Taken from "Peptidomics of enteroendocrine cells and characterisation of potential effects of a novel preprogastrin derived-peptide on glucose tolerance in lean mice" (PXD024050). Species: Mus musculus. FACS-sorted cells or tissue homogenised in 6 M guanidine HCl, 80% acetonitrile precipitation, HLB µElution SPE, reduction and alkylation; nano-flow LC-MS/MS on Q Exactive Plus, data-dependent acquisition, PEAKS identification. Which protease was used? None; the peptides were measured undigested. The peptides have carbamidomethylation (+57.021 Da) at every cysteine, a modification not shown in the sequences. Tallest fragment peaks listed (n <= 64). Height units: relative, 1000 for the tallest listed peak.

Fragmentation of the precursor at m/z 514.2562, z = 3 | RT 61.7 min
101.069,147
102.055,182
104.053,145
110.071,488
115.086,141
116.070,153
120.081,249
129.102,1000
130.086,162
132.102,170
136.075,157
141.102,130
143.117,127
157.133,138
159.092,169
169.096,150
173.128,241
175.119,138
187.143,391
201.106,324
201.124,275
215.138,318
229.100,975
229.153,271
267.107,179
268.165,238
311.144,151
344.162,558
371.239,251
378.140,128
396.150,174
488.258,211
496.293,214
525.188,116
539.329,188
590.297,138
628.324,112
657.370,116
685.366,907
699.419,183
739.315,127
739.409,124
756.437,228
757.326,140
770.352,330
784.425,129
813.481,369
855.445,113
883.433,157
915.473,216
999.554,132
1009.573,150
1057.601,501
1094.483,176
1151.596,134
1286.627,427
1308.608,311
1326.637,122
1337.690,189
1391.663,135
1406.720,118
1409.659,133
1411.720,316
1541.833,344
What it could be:
1. TLREQGVEEHETL (confidence 0.99)
Monoisotopic mass: 1539.7529 Da; Intensity explained: 31%; Protein's organism: Mus musculus; Observed mass: 1539.747 Da; Residues whose order the peaks leave open: T1-L2, E4-G6, E8-H10
Fragment assignments:
132.102  y1
757.326  y6
1326.637  y11
215.138  b2
371.239  b3
685.366  b6
784.425  b7
590.297  b10^2
1308.608  b11
1409.659  b12
739.315  y6-18
1391.663  b12-18
187.143  a2
657.370  a6
756.437  a7
378.140  int. EEH-18
396.150  int. EEH
525.188  int. EEHE
101.069  immonium Q
102.055  immonium E
110.071  immonium H